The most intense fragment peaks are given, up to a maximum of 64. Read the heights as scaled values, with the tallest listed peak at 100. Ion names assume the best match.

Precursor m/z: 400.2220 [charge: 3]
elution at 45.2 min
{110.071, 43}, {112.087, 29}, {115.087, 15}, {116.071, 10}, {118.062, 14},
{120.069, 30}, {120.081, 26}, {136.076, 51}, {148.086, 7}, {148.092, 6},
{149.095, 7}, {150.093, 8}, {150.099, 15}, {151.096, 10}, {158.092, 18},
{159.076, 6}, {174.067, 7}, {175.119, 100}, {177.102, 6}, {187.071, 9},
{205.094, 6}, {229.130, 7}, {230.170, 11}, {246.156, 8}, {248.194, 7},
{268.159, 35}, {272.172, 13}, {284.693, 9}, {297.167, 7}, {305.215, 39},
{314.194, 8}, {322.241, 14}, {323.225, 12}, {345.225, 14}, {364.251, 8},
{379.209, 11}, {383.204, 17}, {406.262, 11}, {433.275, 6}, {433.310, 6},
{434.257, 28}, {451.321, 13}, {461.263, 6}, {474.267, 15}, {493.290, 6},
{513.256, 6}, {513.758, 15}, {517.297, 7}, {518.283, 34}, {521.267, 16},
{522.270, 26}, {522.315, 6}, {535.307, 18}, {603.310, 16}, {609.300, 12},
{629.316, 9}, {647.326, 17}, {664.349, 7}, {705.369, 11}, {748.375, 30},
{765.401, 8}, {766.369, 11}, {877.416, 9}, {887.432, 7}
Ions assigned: 175.119 (y1 +R) | 268.159 (y4(2+) +GFR) | 765.401 (y6 +TE) | 383.204 (y6(2+)) | 434.257 (b1 +[TMTpro]-E) | 535.307 (b2 +T) | 664.349 (b3 +E) | 158.092 (y1-17) | 314.194 (y2-17) | 461.263 (y3-17) | 518.283 (y4-17) | 647.326 (y5-17) | 748.375 (y6-17) | 517.297 (b2-18) | 406.262 (a1) | 112.087 (immonium R-17) | 120.081 (immonium F) | 305.215 (tag ion)
Candidates, best first:
* [TMTpro]-ETEGFRR | 0.98
Elemental formula: C45[13C]7H84N14[15N]2O16 | Monoisotopic mass: 1197.6427 Da | Share of listed intensity explained: 44% | Protein match: Procollagen-lysine,2-oxoglutarate 5-dioxygenase 1 (PLOD1, Q02809) | Residues: 37-43 | Neutral mass: 1197.644 Da

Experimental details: The sample comes from Homo sapiens. Cleavage enzyme: trypsin. MS2 spectra: HCD, acquired on Orbitrap Exploris 480.